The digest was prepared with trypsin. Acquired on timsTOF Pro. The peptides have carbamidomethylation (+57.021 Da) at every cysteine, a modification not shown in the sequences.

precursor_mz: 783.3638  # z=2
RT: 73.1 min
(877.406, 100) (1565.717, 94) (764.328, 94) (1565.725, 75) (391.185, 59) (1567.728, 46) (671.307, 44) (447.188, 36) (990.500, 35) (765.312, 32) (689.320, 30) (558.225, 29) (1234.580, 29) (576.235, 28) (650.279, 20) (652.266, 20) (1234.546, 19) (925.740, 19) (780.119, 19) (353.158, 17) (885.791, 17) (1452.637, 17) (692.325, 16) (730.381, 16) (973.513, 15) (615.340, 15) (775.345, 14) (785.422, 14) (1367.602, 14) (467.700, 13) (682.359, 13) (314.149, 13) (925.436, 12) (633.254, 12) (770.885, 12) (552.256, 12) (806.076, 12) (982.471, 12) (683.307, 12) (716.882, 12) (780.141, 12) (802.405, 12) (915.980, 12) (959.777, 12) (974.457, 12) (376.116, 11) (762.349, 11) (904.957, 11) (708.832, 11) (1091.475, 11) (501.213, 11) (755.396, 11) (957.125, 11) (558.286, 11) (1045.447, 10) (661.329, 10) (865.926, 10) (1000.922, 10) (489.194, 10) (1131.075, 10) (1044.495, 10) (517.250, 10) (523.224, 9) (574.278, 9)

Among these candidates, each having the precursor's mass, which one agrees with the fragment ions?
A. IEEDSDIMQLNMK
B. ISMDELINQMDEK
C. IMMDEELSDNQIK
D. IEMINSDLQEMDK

Answer B: ISMDELINQMDEK.

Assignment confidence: very high, 99%
Assigned peaks:
y(7) 877.406
y(6) 764.328
prec 1565.725
y(3) 391.185
b(6)-H2O 671.307
b(4) 447.188
y(8) 990.500
b(6) 689.320
b(5)-H2O 558.225
b(5) 576.235
y(5) 650.279
y(10) 1234.546
y(12) 1452.637
b(3)-H2O 314.149
y(5)-NH3 633.254
y(11)++ 683.307
b(7) 802.405
int(MDE) 376.116
b(9) 1044.495